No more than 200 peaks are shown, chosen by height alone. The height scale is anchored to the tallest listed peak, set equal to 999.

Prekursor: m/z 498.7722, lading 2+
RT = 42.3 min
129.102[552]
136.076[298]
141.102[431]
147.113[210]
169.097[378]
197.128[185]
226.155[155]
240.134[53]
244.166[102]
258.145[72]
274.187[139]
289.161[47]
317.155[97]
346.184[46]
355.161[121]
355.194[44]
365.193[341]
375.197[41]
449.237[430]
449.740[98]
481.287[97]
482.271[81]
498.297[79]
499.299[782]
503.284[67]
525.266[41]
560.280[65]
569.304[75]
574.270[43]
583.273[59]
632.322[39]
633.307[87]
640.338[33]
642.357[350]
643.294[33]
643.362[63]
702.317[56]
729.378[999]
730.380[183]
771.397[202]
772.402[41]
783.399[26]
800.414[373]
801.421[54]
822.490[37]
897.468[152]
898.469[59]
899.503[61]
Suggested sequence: VPAPEQVEK
Certainty: very strong, 99%
Modified residues: none; Theoretical neutral mass: 995.5288 Da; Error: +1.1 ppm; Explained intensity: 59%; Backbone bonds with an ion: 6 of 8; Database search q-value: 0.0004; Protein: DNA replication ATP-dependent helicase/nuclease DNA2 (DNA2, P51530); Precursor neutral mass: 995.530 Da; Residues the ladder does not order: Q6-E8
Peak assignments: 147.113 y1; 503.284 y4; 632.322 y5; 729.378 y6; 365.193 y6 2+; 800.414 y7; 897.468 y8; 449.237 y8 2+; 197.128 b2; 129.102 y1-H2O; 258.145 y2-H2O; 141.102 int. PA-CO; 169.097 int. PA; 355.161 int. PEQ; 583.273 int. PEQVE; 449.740 y8 2+ isotope; 730.380 y6 isotope; 801.421 y7 isotope; 898.469 y8 isotope

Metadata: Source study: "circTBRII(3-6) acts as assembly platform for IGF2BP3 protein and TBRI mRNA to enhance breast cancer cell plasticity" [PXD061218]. Species: Homo sapiens. Sample details: strain: MDA-MB-231; material: cell lysate; extract: RNA pull-down with biotinylated antisense probe, on-bead tryptic digest. Digested with trypsin. Instrument: Orbitrap Exploris 480, HCD.